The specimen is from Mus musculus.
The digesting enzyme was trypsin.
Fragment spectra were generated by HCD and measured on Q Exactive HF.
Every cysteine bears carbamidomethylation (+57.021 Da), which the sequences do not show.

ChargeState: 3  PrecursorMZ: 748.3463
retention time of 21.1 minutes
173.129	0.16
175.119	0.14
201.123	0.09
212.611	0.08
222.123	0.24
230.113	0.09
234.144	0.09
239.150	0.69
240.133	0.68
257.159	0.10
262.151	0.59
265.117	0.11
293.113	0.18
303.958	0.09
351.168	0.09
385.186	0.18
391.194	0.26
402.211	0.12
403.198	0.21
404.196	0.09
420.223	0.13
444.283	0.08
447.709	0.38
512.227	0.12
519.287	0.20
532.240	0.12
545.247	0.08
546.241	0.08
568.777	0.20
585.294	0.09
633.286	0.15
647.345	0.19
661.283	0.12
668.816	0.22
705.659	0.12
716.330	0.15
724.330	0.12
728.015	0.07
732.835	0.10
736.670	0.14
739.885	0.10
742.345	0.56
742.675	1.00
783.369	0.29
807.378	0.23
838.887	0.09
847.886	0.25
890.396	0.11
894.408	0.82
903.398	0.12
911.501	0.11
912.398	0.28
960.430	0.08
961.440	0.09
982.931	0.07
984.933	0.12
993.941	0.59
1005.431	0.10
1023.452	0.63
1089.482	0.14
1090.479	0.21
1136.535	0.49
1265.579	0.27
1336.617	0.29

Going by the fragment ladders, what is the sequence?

The precursor has m/z 748.3463 and charge 3+, which gives a neutral mass of 2242.017 Da.

The y series is read from the C-terminus and starts from water plus a proton (19.018):
y1 175.119: +156.101 = R
y2 262.151: +87.032 = S
y3 391.194: +129.043 = E
y4 519.287: +128.093 = K
y5 647.345: +128.058 = Q
y6 807.378: +160.033 = C(+57.02)
y7 894.408: +87.030 = S
y8 1023.452: +129.044 = E
y9 1136.535: +113.083 = L/I
y10 1265.579: +129.044 = E
y11 1336.617: +71.038 = A
How far from the last y ion to MH+? 906.41 = a gap of unknown composition

With a proton (1.007) as the starting point, the b ladder from the N-terminus reads:
b2 257.159: +256.152 = tentatively K + Q, order unknown
b3 420.223: +163.064 = Y

From b 420.223, y 1336.617 and the neutral mass: 487.19 = a gap of unknown composition

What the steps support is <256.152>Y<487.19>AELESCQKESR; they leave the rest open. Read L as L or I.

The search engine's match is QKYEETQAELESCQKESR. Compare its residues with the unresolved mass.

256.152 Da is QK, whose residues add up to 256.154.
487.19 Da is EETQ, whose residues add up to 487.191.
Peptide mass: 2242.017 Da (calculated).

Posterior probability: 99%
Peak labels:
175.119  y1
230.113  internal TQ
239.150  b2-H2O
240.133  b2-NH3
257.159  b2
262.151  y2
265.117  internal YE-CO
293.113  internal YE
391.194  y3
402.211  b3-H2O
403.198  b3-NH3
404.196  y6^2
420.223  b3
447.709  y7^2
512.227  y8^2
519.287  y4
532.240  b4-NH3
545.247  b9-H2O^2
568.777  y9^2
633.286  y10^2
647.345  y5
661.283  b5-NH3
668.816  y11^2
705.659  y17^3
724.330  y12-NH3^2
732.835  y12^2
742.345  precursor-H2O^3
742.675  precursor-NH3^3
783.369  y13^2
807.378  y6
838.887  y14-H2O^2
847.886  y14^2
890.396  b7-NH3
894.408  y7
903.398  y15-H2O^2
912.398  y15^2
960.430  b8-H2O
961.440  b8-NH3
982.931  b16-NH3^2
984.933  y16-H2O^2
993.941  y16^2
1005.431  y8-H2O
1023.452  y8
1089.482  b9-H2O
1090.479  b9-NH3
1136.535  y9
1265.579  y10
1336.617  y11